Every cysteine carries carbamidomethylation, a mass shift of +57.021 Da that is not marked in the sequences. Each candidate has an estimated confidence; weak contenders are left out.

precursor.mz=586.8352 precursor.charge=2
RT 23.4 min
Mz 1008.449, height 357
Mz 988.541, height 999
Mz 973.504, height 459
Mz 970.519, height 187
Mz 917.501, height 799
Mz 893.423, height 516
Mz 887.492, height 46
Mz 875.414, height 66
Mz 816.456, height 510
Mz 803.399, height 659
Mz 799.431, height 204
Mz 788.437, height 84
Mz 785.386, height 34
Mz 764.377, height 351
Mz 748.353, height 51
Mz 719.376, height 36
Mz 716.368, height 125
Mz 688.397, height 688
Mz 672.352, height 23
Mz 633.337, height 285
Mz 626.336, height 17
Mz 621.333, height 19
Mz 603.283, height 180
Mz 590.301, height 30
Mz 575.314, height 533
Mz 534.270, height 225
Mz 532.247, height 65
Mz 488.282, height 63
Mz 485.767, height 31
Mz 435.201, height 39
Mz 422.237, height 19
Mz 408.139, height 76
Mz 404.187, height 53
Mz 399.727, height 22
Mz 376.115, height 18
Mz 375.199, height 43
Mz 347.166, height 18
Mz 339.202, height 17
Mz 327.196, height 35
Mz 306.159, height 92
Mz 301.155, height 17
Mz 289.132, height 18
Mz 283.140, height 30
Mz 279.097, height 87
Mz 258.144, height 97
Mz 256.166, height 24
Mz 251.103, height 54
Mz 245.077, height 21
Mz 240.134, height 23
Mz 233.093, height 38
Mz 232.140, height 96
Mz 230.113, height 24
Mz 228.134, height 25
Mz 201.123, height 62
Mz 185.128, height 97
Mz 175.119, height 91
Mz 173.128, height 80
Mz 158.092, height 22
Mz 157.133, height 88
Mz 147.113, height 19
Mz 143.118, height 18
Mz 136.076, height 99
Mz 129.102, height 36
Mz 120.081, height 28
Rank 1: ALATQLSLAER (confidence 0.99)
Monoisotopic mass: 1171.6561 Da | Precursor mass error: -0.2 ppm | Explained intensity: 47% | Bond coverage: 8 of 10 | Precursor neutral mass: 1171.656 Da | Residues the ladder does not order: A1-L2, A9-E10
Matched peaks: {"157.133": "a2", "158.092": "y1-NH3", "173.128": "int. LS-CO", "175.119": "y1", "185.128": "b2", "201.123": "int. LS", "230.113": "int. TQ", "256.166": "b3", "339.202": "b4-H2O", "375.199": "y3", "399.727": "y7-H2O^2+", "485.767": "y9-H2O^2+", "488.282": "y4", "575.314": "y5", "688.397": "y6", "799.431": "y7-NH3", "816.456": "y7", "917.501": "y8", "988.541": "y9"}
Apparently also in the isolation window: YDEMVVEMR [z=2] - b2 279.097, y2 306.159, b3 408.139, y3 435.201, y4 534.270, y5 633.337, y6 764.377, y7 893.423, y8 1008.449

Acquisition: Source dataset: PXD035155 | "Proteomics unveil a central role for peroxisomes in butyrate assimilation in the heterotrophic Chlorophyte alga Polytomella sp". Organism: Polytomella sp. SAG 198.80. Conditions of this sample: strain: SAG 198.80; material: cells; medium: HAP medium with acetate (1 gC/L); time: exponential growth phase. The protease used was trypsin. Note that the instrument was Q Exactive HF.